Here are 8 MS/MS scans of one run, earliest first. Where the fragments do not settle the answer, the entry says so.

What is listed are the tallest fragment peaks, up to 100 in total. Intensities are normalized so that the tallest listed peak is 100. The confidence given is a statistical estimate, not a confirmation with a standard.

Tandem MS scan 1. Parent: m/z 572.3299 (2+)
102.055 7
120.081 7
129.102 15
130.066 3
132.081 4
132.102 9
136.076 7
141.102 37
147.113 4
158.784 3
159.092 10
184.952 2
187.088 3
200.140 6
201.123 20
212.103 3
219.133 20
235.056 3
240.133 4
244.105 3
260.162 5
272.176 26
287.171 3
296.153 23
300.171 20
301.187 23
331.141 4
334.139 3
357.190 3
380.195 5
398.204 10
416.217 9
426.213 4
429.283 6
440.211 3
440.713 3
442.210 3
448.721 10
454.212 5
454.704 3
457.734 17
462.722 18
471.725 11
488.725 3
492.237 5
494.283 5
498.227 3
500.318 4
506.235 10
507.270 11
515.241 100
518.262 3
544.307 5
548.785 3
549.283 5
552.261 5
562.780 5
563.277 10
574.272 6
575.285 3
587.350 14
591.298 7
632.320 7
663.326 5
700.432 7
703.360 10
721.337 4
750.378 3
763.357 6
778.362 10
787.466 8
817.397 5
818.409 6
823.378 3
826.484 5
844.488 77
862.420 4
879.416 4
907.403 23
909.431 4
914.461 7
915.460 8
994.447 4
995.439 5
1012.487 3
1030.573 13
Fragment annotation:
- y9+, 844.488
- a2+, 272.176
- y3+, 301.187
- b2+, 300.171
- y1-H2O+, 129.102
- y6+, 587.350
- y10+, 1030.573
- y10-NH3++, 507.270
- imm(W), 159.092
- y8+, 787.466
- y7+, 700.432
- y4+, 429.283
- y9-H2O+, 826.484
- b4-H2O+, 426.213
- internal-WGS, 331.141
- y5+, 500.318
- y1+, 147.113
- internal-SAK, 287.171
- b3+, 357.190
Candidates:
  IWGSLSAKPGK (99%)
Another precursor seems to contribute: DIPNAGDEALK, 2+, precursor 571.78. Ions: b4+ 440.211, y6+ 632.320, y7+ 703.360, y9+ 914.461

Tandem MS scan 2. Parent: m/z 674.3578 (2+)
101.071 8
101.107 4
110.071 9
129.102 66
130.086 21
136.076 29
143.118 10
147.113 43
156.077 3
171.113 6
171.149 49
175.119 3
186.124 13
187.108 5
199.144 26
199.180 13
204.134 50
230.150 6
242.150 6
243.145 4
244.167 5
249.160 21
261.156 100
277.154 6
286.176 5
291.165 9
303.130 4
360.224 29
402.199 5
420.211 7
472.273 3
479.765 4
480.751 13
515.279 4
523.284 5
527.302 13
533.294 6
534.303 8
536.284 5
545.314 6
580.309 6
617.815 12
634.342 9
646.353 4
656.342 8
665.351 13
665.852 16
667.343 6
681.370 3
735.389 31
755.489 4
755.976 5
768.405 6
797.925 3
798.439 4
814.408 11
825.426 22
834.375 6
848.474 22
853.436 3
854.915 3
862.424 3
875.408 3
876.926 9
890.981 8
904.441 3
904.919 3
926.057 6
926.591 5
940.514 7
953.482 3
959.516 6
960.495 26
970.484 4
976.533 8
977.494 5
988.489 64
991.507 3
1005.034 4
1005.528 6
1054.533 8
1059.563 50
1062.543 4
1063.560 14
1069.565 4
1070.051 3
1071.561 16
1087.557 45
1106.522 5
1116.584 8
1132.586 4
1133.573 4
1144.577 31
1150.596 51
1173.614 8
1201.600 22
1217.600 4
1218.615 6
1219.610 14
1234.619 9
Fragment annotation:
- y3+, 261.156
- y1-H2O+, 129.102
- b8+, 988.489
- y2+, 204.134
- a9+, 1059.563
- b9+, 1087.557
- y1+, 147.113
- b10+, 1144.577
- imm(Y), 136.076
- y4+, 360.224
- a8+, 960.495
- b11+, 1201.600
- b7+, 825.426
- y1-NH3+, 130.086
- a2+, 249.160
- y10+, 1071.561
- precursor-H2O++ isotope, 665.852
- precursor-H2O++, 665.351
- y2-H2O+, 186.124
- y11++, 617.815
- y8+, 814.408
- y11+, 1234.619
- b4+, 534.303
- y10-NH3+, 1054.533
- a10+, 1116.584
- y7+, 667.343
- b2+, 277.154
- y6+, 580.309
- b6+, 768.405
- y10++, 536.284
- y2-NH3+, 187.108
- y5+, 523.284
- imm(K), 101.107
- b8-H2O+, 970.484
- y11-NH3+, 1217.600
- y3-H2O+, 243.145
- b5+, 681.370
- y9-NH3+, 953.482
Candidates:
  IYTRFSGYVGGK (99%)

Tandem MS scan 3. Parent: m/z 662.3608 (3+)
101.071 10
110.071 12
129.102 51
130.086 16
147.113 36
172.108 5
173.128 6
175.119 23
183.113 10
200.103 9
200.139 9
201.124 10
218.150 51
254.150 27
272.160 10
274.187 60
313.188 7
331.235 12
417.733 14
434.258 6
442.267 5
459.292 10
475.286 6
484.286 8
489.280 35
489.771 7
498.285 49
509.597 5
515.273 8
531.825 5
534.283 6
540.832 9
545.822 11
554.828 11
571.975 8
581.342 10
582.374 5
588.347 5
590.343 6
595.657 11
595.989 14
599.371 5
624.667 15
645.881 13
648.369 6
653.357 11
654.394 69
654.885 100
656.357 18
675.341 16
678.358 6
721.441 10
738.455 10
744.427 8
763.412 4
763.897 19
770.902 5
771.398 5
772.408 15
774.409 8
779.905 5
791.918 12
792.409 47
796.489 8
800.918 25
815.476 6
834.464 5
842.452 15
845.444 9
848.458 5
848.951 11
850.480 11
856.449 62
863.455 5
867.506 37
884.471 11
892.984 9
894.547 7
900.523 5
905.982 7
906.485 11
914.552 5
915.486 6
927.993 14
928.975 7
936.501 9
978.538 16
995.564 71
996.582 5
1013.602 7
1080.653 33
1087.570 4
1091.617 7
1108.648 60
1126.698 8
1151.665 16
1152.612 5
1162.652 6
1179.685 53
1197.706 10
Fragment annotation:
- b17++, 856.449
- y2+, 274.187
- y15-NH3++, 792.409
- b3-H2O+, 254.150
- y15++, 800.918
- y1+, 175.119
- y14-NH3++, 763.897
- precursor-H2O+++, 656.357
- y18+++, 624.667
- y14++, 772.408
- y7++, 417.733
- y17+++ isotope, 595.989
- b18++ isotope, 906.485
- y17-NH3++, 884.471
- y17+++, 595.657
- y16-NH3++, 848.951
- b8+, 653.357
- b3+, 272.160
- b2+, 201.124
- b2-H2O+, 183.113
- y18++, 936.501
- y17++, 892.984
- y16+++, 571.975
- b18++, 905.982
- a2+, 173.128
- y6+, 678.358
- b5+, 442.267
- b10-NH3+, 863.455
- y7+, 834.464
- y16-H2O++, 848.458
- y9-H2O+, 1087.570
Candidates:
  LSALGPGGLNRDRAGFEVR (99%)

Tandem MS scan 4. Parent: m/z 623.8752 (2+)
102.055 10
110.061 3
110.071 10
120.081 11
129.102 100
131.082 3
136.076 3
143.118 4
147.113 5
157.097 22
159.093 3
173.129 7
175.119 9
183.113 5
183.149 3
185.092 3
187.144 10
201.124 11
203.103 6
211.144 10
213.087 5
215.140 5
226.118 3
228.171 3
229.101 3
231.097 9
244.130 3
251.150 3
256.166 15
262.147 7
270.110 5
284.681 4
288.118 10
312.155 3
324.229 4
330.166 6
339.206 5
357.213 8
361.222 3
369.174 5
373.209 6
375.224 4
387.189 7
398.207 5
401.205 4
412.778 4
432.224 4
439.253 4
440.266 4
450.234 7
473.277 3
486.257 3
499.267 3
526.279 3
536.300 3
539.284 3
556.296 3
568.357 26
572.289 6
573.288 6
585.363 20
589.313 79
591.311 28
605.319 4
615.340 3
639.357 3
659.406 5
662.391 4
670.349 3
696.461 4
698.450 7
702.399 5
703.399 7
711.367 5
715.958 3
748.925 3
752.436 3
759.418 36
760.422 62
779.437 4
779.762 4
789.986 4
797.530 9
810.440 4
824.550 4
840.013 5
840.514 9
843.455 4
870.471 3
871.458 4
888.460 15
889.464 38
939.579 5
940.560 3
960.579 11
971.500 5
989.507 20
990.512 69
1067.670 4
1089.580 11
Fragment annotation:
- y1-H2O+, 129.102
- y5+, 585.363
- y8+, 960.579
- y3-H2O+, 357.213
- y6+, 698.450
- b4+, 450.234
- y1+, 147.113
- y3+, 375.224
- b6+, 662.391
- b4-H2O+, 432.224
- y2-H2O+, 244.130
- a2+, 131.082
- imm(Y), 136.076
Candidates:
  GTKYVIPIIDK (90%)
Another precursor seems to contribute: GVVTEGIPMVSR, 2+, precursor 622.84. Ions: b2+ 157.097, y1+ 175.119, b3+ 256.166, y3+ 361.222, b5+ 486.257, y5+ 589.313, y6+ 702.399, y7+ 759.418, y8+ 888.460, y9+ 989.507

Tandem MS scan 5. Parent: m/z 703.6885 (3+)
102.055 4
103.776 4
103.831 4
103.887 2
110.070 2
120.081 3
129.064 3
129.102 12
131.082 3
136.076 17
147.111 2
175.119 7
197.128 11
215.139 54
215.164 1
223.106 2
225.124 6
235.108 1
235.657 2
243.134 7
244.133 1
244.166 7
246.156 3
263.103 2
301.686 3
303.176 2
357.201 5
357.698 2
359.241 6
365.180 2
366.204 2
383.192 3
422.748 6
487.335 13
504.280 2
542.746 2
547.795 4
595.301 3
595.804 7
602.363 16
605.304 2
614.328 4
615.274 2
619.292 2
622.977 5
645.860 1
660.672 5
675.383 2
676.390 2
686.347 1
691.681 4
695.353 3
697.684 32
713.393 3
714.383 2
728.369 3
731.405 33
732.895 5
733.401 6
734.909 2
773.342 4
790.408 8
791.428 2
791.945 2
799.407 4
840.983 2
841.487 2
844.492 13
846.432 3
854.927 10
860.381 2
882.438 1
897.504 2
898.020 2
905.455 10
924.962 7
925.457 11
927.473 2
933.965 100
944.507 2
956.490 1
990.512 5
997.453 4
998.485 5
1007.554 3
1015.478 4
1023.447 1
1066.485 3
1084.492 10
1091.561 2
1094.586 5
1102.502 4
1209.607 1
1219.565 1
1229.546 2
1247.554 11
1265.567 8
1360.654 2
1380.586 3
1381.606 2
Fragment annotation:
- y16++, 933.965
- a2+, 215.139
- y6+, 731.405
- precursor-H2O+++, 697.684
- imm(Y), 136.076
- y5+, 602.363
- y7+, 844.492
- y4+, 487.335
- y16-NH3++, 925.457
- b11-H2O+, 1247.554
- b10-H2O+, 1084.492
- y14++, 854.927
- y15++, 905.455
- y13++, 790.408
- b11+, 1265.567
- y16-H2O++, 924.962
- y1+, 175.119
- b2+, 243.134
- y7++, 422.748
- b2-H2O+, 225.124
- y12++ isotope, 733.401
- y3+, 359.241
- y12++, 732.895
- y17++, 990.512
- y17+++, 660.672
- y9+, 1094.586
- y16+++, 622.977
- y6-H2O++, 357.201
- b9-H2O+, 997.453
- a1+, 102.055
- y9++, 547.795
- b10+, 1102.502
- b9+, 1015.478
- y6-H2O+, 713.393
- y5++, 301.686
- y8+, 1007.554
- b4-H2O+, 383.192
- y2+, 246.156
- y8++, 504.280
- y6++, 366.204
- y6-NH3++, 357.698
- b10-H2O++, 542.746
- y6-NH3+, 714.383
- y4-NH3++, 235.657
- b12-H2O+, 1360.654
- y10++, 605.304
- y10+, 1209.607
- b8-H2O+, 882.438
Candidates:
  EIGTEDRVDSYIEDKLAR (99%)

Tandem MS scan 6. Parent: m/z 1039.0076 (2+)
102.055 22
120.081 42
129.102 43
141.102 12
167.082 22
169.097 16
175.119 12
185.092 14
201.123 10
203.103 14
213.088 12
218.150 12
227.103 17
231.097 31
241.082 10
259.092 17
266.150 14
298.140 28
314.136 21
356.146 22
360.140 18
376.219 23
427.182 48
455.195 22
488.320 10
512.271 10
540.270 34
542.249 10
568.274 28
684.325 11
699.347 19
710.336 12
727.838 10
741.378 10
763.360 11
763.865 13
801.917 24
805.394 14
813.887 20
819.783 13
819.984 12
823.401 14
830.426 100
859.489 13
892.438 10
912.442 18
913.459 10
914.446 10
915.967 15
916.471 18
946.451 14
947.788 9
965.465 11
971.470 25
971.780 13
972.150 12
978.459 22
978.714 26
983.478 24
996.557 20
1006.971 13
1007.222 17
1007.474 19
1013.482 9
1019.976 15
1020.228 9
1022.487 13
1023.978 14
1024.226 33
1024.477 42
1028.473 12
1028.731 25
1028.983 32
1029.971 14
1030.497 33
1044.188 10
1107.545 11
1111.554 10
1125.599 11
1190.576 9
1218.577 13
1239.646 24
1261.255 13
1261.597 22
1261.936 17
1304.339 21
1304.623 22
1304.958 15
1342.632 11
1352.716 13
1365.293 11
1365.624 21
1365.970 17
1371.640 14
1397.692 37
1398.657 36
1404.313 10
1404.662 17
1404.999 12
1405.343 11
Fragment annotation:
- precursor-NH3++, 1030.497
- y10+, 1239.646
- y13++, 801.917
- imm(E), 102.055
- y8+, 996.557
- y15++ isotope, 916.471
- y15++, 915.967
- y11+, 1352.716
- y7+, 859.489
- y1+, 175.119
- y9+, 1125.599
- y4+, 488.320
Candidates:
  MDIDSYLNEHENKSLLR (90%)

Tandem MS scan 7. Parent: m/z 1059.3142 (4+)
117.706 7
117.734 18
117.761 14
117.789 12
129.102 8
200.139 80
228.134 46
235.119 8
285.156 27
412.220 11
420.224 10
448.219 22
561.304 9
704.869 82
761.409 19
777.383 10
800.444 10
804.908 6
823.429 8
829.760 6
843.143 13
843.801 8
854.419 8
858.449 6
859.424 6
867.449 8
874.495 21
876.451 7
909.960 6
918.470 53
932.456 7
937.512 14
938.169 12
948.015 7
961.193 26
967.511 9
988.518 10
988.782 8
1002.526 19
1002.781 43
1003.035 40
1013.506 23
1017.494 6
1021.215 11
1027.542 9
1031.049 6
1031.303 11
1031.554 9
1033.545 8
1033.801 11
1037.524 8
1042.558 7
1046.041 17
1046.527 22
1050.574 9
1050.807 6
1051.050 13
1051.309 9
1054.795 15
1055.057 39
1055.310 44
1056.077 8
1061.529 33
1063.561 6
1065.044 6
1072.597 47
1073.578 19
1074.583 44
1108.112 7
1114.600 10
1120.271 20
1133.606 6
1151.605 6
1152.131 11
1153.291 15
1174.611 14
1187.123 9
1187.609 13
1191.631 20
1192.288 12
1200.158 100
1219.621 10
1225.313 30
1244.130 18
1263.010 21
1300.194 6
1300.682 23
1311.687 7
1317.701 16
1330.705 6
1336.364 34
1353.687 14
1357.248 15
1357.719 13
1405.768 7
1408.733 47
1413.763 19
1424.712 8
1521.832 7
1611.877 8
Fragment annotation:
- y23++, 1200.158
- y13++, 704.869
- a2+, 200.139
- b17++, 918.470
- y20++, 1072.597
- y13+, 1408.733
- b2+, 228.134
- precursor-NH3++++ isotope, 1055.310
- y31+++, 1074.583
- y38++++ isotope, 1002.781
- y38++++ 2nd isotope, 1003.035
- precursor-NH3++++, 1055.057
- y38+++, 1336.364
- y10+, 1061.529
- y35+++, 1225.313
- b3+, 285.156
- y28+++, 961.193
- b9+, 1013.506
- b25++, 1300.682
- b4+, 448.219
- y36+++, 1263.010
- y16++, 874.495
- y32+++, 1120.271
- y34+++, 1191.631
- y14++, 761.409
- y38++++, 1002.526
- b27++, 1413.763
- b24++, 1244.130
- b20++, 1046.041
- precursor-H2O++++, 1054.795
- y26++, 1357.248
- y33+++, 1153.291
- y27+++, 937.512
- b12+, 1353.687
- y11+, 1174.611
- y24+++, 843.143
- internal-PKDA, 412.220
- a4+, 420.224
- b7+, 777.383
- y23+++, 800.444
- y18++, 967.511
- b5+, 561.304
- b16++, 854.419
- b25+++, 867.449
- b13+, 1424.712
- internal-HP, 235.119
- y1-H2O+, 129.102
- b20-NH3++, 1037.524
- y21++, 1108.112
- y27++, 1405.768
- y12+, 1311.687
- b8+, 876.451
- y14+, 1521.832
- b24+++, 829.760
- b8-H2O+, 858.449
- b8-NH3+, 859.424
- b17-NH3++, 909.960
Candidates:
  NIGYLTDVHPKDAPGEKPSAPIADLILPHLGANTREANTK (99%)

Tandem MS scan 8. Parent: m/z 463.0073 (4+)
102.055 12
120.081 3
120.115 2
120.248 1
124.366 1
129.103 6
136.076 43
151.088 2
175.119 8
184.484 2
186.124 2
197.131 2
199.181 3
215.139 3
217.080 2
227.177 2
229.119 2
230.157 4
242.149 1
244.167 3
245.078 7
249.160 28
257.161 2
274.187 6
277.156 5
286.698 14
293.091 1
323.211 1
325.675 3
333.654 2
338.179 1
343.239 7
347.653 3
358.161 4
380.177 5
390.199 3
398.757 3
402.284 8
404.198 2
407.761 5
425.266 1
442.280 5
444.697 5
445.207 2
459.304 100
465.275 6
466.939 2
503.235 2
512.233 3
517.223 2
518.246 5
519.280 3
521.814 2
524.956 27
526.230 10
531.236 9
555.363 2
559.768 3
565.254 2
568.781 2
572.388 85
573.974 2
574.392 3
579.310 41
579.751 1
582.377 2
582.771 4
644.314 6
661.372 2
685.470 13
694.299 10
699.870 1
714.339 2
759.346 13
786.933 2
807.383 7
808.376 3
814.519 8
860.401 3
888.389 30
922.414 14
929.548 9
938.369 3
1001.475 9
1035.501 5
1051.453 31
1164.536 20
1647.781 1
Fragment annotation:
- y14+++, 579.310
- imm(E), 102.055
- b8+, 929.548
- y1+, 175.119
- b7+, 814.519
- imm(F), 120.081
- a2+, 199.181
- b2+, 227.177
Candidates:
  ILLLFDVDFEINKNR (30%)

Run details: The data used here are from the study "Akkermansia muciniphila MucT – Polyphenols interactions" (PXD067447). Source organism: Akkermansia muciniphila ATCC BAA-835. Sample conditions: strain: MucT (ATCC BAA-835); material: cells; medium: basal medium; treatment: vehicle control; time: 12 h. Protease: trypsin. Peptides were fragmented with HCD and the spectra were recorded on Orbitrap Exploris 480.